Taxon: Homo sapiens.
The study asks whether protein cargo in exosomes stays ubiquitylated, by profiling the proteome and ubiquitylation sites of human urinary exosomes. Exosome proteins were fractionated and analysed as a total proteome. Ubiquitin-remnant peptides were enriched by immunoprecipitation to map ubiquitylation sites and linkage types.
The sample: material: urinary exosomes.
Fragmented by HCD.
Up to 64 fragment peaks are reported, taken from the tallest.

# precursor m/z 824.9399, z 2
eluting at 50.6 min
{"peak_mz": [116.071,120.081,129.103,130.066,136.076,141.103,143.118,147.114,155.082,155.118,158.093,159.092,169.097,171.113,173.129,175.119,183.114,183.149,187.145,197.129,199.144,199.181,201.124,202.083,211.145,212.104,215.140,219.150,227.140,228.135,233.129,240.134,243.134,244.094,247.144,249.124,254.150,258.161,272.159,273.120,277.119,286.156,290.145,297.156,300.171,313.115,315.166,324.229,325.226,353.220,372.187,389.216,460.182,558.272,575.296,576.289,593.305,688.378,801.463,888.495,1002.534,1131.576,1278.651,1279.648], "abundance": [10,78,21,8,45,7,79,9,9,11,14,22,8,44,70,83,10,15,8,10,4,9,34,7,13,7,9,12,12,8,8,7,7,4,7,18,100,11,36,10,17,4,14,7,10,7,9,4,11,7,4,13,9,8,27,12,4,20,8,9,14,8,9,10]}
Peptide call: GITVFENSIIWVDR, secure
Modified residues: none
Theoretical neutral mass: 1647.8621 Da
Error: +1.9 ppm
Intensity explained: 76%
Bond coverage: 12 of 13
Protein match: Low-density lipoprotein receptor-related protein 2 (LRP2, P98164)
Location: 2282-2295
Neutral mass: 1647.865 Da
Order not fixed by the main ion series: G1-I2
Peak identities: 120.081 [immonium F]; 143.118 [a2]; 158.093 [y1-NH3]; 159.092 [immonium W]; 171.113 [b2]; 173.129 [int. TV-CO]; 175.119 [y1]; 183.114 [int. TV-H2O]; 187.145 [int. IT-CO]; 197.129 [int. IT-H2O]; 201.124 [int. TV]; 202.083 [int. NS]; 215.140 [int. IT]; 219.150 [int. VF-CO]; 244.094 [int. EN]; 247.144 [int. VF]; 249.124 [int. FE-CO]; 254.150 [b3-H2O]; 258.161 [int. WV-CO]; 272.159 [b3]; 273.120 [y2-NH3]; 277.119 [int. FE]; 286.156 [int. WV]; 290.145 [y2]; 297.156 [int. NSI-H2O]; 300.171 [int. IW]; 315.166 [int. NSI]; 353.220 [b4-H2O]; 372.187 [y3-NH3]; 389.216 [y3]; 558.272 [y4-NH3]; 575.296 [y4]; 688.378 [y5]; 801.463 [y6]; 888.495 [y7]; 1002.534 [y8]; 1131.576 [y9]; 1278.651 [y10]; 1279.648 [y10 isotope]